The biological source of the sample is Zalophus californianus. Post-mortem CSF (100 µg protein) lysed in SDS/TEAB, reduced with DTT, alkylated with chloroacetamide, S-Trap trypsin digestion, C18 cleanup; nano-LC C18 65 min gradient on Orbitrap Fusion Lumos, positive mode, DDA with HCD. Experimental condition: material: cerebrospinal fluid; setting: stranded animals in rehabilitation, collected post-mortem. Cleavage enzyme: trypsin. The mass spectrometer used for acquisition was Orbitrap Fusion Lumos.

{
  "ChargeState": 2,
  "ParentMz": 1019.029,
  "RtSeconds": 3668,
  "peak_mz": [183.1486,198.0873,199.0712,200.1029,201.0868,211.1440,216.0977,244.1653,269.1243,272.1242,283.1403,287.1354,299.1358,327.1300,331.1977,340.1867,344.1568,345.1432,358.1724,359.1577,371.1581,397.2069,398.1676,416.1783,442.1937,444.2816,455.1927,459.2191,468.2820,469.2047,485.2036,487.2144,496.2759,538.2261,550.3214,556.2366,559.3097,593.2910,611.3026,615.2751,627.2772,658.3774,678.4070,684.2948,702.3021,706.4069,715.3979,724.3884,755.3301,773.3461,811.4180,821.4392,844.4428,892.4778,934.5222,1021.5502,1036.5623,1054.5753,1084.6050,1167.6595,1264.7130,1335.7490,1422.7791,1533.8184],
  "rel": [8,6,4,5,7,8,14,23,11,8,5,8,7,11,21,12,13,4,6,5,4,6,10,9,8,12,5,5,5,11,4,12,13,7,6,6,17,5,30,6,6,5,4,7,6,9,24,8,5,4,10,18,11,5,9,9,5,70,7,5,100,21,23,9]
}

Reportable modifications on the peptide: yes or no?
No, nothing to report.

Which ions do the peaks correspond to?
| m/z | ion |
|---|---|
| 1264.71 | y12 |
| 1054.58 | y10 |
| 611.30 | PLEGVD internal |
| 715.40 | y7 |
| 1422.78 | y14 |
| 244.17 | y2 |
| 331.20 | y3 |
| 1335.75 | y13 |
| 559.31 | y5 |
| 216.10 | QS internal |
| 344.16 | SGAQ internal |
| 496.28 | PLEGV internal |
| 444.28 | y4 |
| 487.21 | b6 |
| 340.19 | PLE internal |
| 844.44 | y8 |
| 469.20 | b6-H2O |
| 269.12 | AQS-H2O internal |
| 398.17 | b5-H2O |
| 416.18 | b5 |
| 1533.82 | y15-NH3 |
| 211.14 | PL internal |
| 287.14 | AQS internal |
| 183.15 | PL-CO internal |
| 272.12 | b3 |
| 684.29 | b8-H2O |
| 201.09 | AE internal |
| 358.17 | AQSA internal |
| 702.30 | b8 |
| 615.28 | b7 |
| 550.32 | PLPLE internal |
| 198.09 | QS-H2O internal |
| 397.21 | PLEG internal |
| 200.10 | AQ internal |
| 1036.56 | y10-H2O |
| 1167.66 | y11 |
| 658.38 | y6 |
| 755.33 | b9-H2O |
| 459.22 | a6 |
| 359.16 | b4 |
| 773.35 | b9 |
| 345.14 | AESG internal |

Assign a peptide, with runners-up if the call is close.
AAESGAQSAPLPLEGVDISPK
How sure: 99%
Not ruled out: none close

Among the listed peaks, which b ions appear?
b3, b4, b5, b6, b7, b8 and b9.

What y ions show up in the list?
y2, y3, y4, y5, y6, y7, y8, y10, y11, y12, y13 and y14.

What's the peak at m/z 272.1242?
m/z 272.1242 is due to b3, that is, the first 3 residues (AAE), charge 1+.